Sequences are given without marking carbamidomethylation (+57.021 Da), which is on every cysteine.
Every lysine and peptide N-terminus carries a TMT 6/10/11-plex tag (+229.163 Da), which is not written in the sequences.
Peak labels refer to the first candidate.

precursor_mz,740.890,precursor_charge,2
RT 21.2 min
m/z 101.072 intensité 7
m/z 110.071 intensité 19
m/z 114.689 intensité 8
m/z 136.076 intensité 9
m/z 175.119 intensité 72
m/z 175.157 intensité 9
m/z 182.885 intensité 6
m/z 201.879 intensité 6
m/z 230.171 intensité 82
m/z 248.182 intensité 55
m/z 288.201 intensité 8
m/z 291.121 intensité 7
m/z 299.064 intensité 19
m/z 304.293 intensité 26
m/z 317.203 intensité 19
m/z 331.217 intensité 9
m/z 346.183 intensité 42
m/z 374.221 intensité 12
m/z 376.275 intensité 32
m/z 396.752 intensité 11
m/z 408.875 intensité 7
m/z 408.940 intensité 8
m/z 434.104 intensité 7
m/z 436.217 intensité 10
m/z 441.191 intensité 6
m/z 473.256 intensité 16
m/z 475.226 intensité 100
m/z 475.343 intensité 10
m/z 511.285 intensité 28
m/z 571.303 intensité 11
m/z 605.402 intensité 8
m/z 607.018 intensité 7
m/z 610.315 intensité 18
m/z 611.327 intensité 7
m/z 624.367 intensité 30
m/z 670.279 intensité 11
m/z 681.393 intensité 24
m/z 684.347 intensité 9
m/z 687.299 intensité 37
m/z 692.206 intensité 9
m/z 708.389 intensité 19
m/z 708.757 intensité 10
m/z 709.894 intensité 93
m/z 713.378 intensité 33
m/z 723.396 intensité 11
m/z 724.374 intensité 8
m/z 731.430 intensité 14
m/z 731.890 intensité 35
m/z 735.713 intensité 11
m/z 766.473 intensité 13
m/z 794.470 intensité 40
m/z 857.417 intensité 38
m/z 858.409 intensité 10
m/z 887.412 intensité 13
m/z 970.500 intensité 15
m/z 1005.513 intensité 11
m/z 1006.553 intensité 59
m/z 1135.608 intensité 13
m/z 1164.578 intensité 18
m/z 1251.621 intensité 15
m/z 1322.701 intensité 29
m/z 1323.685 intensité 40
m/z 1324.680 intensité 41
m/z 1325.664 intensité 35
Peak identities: 175.119 y1; 346.183 y3; 475.226 y4; 687.299 y6; 857.417 y8; 970.500 y9; 1164.578 y11; 317.203 b1; 374.221 b2; 511.285 b3; 624.367 b4; 681.393 b5; 794.470 b6; 1006.553 b8; 1135.608 b9; 670.279 y6-NH3; 731.890 parent-H2O(2+); 110.071 immonium H; 230.171 cleaved tag
Best candidate: SGHLGLPDEGNR (prob. 99%)
Theoretical neutral mass: 1479.7633 Da
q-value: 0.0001

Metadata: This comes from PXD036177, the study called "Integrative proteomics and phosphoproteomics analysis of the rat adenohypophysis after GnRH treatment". The origin of the sample is Rattus norvegicus. Conditions of this sample: material: adenohypophysis; multiplexed conditions: negative control and GnRH (gonadorelin) treated. The sample was digested using trypsin. How were the spectra acquired? On Q Exactive HF, using HCD.